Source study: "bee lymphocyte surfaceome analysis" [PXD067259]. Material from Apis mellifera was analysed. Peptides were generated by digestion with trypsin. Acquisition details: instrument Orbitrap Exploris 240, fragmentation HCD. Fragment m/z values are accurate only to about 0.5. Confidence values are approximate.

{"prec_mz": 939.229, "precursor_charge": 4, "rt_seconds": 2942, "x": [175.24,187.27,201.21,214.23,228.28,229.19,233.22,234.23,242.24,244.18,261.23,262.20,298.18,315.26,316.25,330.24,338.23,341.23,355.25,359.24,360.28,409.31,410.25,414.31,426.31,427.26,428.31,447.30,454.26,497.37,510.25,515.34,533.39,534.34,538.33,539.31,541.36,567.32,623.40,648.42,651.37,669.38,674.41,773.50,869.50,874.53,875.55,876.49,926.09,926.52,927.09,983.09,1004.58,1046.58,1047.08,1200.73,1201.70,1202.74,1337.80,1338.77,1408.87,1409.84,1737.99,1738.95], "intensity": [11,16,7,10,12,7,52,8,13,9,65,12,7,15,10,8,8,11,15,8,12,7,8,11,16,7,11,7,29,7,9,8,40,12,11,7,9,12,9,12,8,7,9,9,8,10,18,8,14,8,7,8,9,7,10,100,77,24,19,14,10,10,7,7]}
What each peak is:
y1 175.24
a2 233.22
b2-NH3 244.18
b2 261.23
y3-H2O 341.23
y3 359.24
b3 360.28
y4-H2O 428.31
b4 447.30
y5-H2O 515.34
y5 533.39
y6 648.42
y12++ 669.38
b7-H2O 674.41
b8-H2O 773.50
y16++ 869.50
b9-H2O 874.53
y8 875.55
y8 isotope 876.49
y17++ 926.09
y9 1004.58
y19++ 1046.58
y11 1200.73
y11 isotope 1201.70
y12 1337.80
y12 isotope 1338.77
y13 1408.87
y13 isotope 1409.84
y16 1737.99
y16 isotope 1738.95
Ranked matches:
1) IFVSSGTVTINENNSVQILAEEAHPVENLDSSAIR	high, 90%
Modifications: none; Elemental formula: C161H261N45O58; Matched intensity: 61%; Order not fixed by the main ion series: I1-F2, S5-V16, Q17-I18, A20-E22, P25-V26, N28-L29, A33-I34